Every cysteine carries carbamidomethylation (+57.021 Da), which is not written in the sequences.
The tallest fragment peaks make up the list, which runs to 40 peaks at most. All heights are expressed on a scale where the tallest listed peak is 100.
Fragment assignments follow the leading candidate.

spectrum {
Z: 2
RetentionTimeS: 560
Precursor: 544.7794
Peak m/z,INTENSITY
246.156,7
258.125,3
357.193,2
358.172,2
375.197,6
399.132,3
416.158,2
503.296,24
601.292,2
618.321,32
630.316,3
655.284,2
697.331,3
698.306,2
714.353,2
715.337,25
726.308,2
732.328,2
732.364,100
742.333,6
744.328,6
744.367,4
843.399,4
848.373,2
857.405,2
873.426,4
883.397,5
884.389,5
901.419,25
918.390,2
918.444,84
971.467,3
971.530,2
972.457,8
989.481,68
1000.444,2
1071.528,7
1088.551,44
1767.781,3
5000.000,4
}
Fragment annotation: y2 246.16, internal AW 258.13, b3 357.19, y3-NH3 358.17, y3 375.20, internal WND 416.16, y4 503.30, y5-NH3 601.29, y5 618.32, b6-NH3 697.33, b6 714.35, y6-NH3 715.34, y6 732.36, b7 843.40, y7-NH3 901.42, y7 918.44, y8-H2O 971.47, y8-NH3 972.46, y8 989.48, precursor 1088.55
Top candidate: VAWNDKEAR
Estimated probability: 0.99
Also possible: none in contention
Calculated monoisotopic mass: 1087.5411 Da; Mass error: +2.9 ppm; Intensity explained: 87%; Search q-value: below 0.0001; Measured neutral mass: 1087.544 Da

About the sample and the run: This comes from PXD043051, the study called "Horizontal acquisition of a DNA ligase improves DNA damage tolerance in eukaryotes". The biological source of the sample is Adineta vaga. Cleaved with trypsin. The instrument was timsTOF Pro.